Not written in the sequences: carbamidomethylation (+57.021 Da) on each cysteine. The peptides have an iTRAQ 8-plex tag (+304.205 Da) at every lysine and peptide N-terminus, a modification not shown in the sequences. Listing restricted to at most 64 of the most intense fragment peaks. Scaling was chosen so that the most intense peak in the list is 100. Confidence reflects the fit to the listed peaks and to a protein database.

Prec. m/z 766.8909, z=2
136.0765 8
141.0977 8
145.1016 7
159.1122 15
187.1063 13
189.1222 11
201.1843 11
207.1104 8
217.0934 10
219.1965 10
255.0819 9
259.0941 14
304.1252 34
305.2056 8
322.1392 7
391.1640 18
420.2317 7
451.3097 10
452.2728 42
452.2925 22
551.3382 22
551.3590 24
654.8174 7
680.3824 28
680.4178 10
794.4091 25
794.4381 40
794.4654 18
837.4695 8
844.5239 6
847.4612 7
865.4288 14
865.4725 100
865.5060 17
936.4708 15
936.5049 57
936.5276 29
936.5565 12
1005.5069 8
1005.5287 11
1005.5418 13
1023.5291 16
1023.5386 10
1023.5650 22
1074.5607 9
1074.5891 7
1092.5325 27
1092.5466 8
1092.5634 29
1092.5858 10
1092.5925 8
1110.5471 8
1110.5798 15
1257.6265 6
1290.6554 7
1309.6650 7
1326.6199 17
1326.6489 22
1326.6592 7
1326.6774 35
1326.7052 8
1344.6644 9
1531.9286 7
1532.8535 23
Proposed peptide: FVENAASSFSVA
Chance of being right: 0.99
Elemental formula: C62[13C]7H105N16[15N]O22; Precursor error: -10.0 ppm; Explained intensity: 42%; Measured neutral mass: 1531.767 Da; Order not shown by the fragments: V11-A12
Ions assigned: 865.47 (b5), 936.50 (b6), 452.27 (b1), 794.44 (b4), 304.13 (SSF-H2O internal), 1092.56 (b8-H2O), 680.38 (b3), 551.36 (b2), 1110.58 (b8), 189.12 (y2), 1005.53 (b7-H2O), 1023.54 (b7), 1344.66 (b10), 837.47 (a5), 1326.66 (b10-H2O), 847.46 (b5-H2O), 322.14 (SSF internal), 1257.63 (b9)

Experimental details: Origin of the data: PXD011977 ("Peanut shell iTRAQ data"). The sample derives from Arachis hypogaea. Conditions of this sample: run type: fraction series; material: shell; extract: high-pH reversed-phase peptide fraction; itraq channels: mixed treatment conditions. The proteins underwent trypsin digestion. Source instrument: TripleTOF 5600.